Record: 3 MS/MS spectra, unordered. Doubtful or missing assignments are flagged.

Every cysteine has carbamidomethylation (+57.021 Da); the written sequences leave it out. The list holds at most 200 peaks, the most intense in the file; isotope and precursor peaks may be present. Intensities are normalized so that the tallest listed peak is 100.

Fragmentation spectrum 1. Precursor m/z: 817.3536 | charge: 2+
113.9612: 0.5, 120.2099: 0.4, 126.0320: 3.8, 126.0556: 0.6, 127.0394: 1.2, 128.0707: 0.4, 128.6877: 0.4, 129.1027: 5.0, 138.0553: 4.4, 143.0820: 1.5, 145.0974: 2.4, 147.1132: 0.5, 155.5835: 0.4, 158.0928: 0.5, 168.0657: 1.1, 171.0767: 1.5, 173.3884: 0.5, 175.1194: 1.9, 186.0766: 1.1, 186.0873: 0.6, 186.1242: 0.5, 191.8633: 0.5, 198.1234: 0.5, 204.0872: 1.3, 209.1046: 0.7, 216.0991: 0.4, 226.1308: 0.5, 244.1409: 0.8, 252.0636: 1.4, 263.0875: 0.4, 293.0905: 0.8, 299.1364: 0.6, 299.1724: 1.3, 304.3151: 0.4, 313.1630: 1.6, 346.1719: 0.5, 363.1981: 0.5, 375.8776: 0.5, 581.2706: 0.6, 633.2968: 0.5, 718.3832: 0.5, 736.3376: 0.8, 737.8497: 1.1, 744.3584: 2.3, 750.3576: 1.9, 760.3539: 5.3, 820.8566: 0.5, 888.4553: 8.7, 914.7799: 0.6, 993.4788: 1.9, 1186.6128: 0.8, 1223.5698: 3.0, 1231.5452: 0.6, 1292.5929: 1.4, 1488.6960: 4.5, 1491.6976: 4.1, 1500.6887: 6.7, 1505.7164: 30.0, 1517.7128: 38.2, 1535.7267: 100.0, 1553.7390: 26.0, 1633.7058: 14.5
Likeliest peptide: RSS[+79.9663]TENLNASMTSR (70%) or RS[+79.9663]STENLNASMTSR (20%)
Peak identities under the best match: y1 +R = 175.1194 | y3 +TS = 363.1981 | y5 +SM = 581.2706 | y9 = 993.4788 | y11 +TE = 1223.5698 | b2 +RS = 244.1409 | y1-NH3 = 158.0928 | y3-NH3 = 346.1719 | y12-H3PO4 = 1292.5929 | b2-H2O = 226.1308 | b3-H3PO4 = 313.1630 | precursor = 1633.7058

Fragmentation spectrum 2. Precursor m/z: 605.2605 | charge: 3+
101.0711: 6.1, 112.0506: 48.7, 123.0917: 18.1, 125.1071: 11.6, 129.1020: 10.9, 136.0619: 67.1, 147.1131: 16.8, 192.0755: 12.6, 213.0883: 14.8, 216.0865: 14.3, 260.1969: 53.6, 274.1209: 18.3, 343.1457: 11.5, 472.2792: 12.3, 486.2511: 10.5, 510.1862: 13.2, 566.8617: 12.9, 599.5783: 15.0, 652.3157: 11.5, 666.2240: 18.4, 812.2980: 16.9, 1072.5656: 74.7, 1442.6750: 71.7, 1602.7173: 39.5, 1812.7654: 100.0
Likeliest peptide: LCS[+79.9663]ADDIRDSEPDLK (90%) or LCSADDIRDS[+79.9663]EPDLK (10%)
Peak identities under the best match: y1 +K = 147.1131 | y2 +L = 260.1969 | y4 +PD = 472.2792 | y9 = 1072.5656 | b2 +LC = 274.1209 | y1-H2O = 129.1020 | y13-H3PO4 = 1442.6750 | y14-H3PO4 = 1602.7173 | b3-H3PO4 = 343.1457 | precursor-NH3³⁺ = 599.5783 | int(PD) = 213.0883

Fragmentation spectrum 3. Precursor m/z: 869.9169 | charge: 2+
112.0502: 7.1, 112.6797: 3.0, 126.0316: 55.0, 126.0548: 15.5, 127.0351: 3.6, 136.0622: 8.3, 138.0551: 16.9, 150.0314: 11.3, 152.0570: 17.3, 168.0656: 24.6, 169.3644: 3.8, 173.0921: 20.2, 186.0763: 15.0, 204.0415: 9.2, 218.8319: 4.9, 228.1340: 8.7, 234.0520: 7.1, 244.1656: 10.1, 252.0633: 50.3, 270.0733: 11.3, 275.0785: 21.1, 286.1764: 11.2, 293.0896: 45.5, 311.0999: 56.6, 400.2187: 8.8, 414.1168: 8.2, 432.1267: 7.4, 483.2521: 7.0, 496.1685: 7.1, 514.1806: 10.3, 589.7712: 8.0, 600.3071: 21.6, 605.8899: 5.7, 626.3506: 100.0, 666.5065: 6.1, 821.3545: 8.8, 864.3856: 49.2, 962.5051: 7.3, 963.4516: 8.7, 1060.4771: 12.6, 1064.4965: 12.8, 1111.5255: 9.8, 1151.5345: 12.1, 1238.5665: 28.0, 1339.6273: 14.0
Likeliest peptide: TALNTSSTVGT[+79.9663]PPTSPK (98%)
Protein match: Serine/threonine-protein kinase TOR (A0A913Y2I0)
Peak identities: y2 +PK = 244.1656 | y6 = 626.3506 | y8 +GT[+79.9663] = 864.3856 | y9 +V = 963.4516 | y10 +T = 1064.4965 | y11 +S = 1151.5345 | y12 +S = 1238.5665 | b2 +TA = 173.0921 | b3 +L = 286.1764 | b4 +N = 400.2187 | b5-H2O = 483.2521

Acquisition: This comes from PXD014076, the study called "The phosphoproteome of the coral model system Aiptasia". The sample was taken from Exaiptasia diaphana. The proteins had been digested by trypsin. Peaks come from MaxQuant's processed lists, in which most multiply charged fragments are given as 1+.